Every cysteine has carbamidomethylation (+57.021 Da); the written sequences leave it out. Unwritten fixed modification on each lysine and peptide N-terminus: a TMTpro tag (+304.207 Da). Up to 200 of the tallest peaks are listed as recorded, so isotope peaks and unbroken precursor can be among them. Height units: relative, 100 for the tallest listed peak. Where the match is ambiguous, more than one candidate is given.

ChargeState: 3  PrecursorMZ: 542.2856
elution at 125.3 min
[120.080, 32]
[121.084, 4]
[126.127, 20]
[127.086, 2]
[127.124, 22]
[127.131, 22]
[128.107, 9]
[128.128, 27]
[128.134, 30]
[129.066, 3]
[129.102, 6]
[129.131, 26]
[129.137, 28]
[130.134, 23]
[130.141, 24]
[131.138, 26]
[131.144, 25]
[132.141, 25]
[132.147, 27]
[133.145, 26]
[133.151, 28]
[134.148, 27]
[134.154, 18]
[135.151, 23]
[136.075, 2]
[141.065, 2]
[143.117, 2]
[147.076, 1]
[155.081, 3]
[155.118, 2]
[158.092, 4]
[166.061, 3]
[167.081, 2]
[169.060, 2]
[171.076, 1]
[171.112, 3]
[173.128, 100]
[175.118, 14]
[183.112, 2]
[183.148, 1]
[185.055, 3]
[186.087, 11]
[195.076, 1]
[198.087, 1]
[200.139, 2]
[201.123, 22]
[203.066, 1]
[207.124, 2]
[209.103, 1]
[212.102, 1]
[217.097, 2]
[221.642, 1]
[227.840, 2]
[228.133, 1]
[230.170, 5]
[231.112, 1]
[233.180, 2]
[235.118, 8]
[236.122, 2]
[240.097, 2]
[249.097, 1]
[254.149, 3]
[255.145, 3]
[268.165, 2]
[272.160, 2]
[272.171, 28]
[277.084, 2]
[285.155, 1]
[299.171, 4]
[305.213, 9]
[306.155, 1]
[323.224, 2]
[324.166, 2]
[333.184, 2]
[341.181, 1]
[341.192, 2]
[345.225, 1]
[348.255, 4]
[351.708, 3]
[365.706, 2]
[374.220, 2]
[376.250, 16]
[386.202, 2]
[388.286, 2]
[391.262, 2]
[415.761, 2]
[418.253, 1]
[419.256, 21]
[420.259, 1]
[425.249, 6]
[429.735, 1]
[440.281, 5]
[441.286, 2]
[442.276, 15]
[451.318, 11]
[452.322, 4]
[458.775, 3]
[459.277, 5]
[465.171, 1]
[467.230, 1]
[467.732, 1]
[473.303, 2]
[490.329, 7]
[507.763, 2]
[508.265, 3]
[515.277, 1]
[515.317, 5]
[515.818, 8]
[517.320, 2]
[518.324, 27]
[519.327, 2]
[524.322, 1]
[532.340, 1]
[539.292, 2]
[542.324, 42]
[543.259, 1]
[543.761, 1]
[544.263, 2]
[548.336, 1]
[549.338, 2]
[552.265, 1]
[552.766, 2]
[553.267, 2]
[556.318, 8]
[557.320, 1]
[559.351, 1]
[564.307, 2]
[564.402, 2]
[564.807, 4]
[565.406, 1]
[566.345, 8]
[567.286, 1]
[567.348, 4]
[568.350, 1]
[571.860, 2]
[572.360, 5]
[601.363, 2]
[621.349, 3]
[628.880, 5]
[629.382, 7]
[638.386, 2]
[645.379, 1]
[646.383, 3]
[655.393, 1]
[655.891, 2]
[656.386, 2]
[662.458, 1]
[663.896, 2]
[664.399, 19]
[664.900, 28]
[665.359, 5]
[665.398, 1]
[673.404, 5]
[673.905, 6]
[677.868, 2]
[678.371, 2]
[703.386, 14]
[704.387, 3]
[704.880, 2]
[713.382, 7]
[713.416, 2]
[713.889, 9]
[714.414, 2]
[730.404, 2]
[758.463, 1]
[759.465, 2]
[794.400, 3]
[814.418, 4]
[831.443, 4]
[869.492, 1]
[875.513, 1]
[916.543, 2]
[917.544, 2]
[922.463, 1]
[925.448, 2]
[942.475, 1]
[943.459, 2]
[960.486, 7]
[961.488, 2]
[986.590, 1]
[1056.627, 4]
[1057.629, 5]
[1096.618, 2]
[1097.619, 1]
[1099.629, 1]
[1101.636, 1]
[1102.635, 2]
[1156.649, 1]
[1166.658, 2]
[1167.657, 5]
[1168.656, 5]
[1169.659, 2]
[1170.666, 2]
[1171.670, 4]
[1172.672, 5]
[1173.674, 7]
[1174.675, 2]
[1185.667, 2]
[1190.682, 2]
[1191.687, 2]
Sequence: NVM(+15.99)EQFNPGLR
Conf.: 99%
Other candidates: nothing close
Modifications: oxidation on M3; Calculated mass: 1623.8364 Da; Explained intensity: 51%; Bonds covered: 9 of 10; Species: Homo sapiens
Assignments:
120.080 Imm-F
121.084 Imm-F iso1
126.127 reporter
127.124 reporter
127.131 reporter
128.128 reporter
128.134 reporter
129.131 reporter
129.137 reporter
130.134 reporter
130.141 reporter
131.138 reporter
131.144 reporter
132.141 reporter
132.147 reporter
133.145 reporter
133.151 reporter
134.148 reporter
134.154 reporter
135.151 reporter
158.092 y1-NH3
175.118 y1
221.642 y4^2
268.165 internal PGL
305.213 tag ion
345.225 y3
391.262 a1
419.256 b1
420.259 b1 iso1
425.249 y4-NH3
442.276 y4
490.329 a2
518.324 b2
519.327 b2 iso1
539.292 y5-NH3
556.318 y5
557.320 y5 iso1
601.363 b3-CH4SO
665.359 b3
703.386 y6
704.387 y6 iso1
730.404 b4-CH4SO
794.400 b4
814.418 y7-NH3
831.443 y7
922.463 b5
942.475 y8-H2O
943.459 y8-NH3
960.486 y8
961.488 y8 iso1

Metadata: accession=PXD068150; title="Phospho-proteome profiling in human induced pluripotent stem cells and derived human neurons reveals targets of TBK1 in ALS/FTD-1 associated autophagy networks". Source organism: Homo sapiens. Sample details: method: TMTpro 18-plex, Orbitrap HCD MS2. Proteolysis: trypsin. Frag. method: HCD.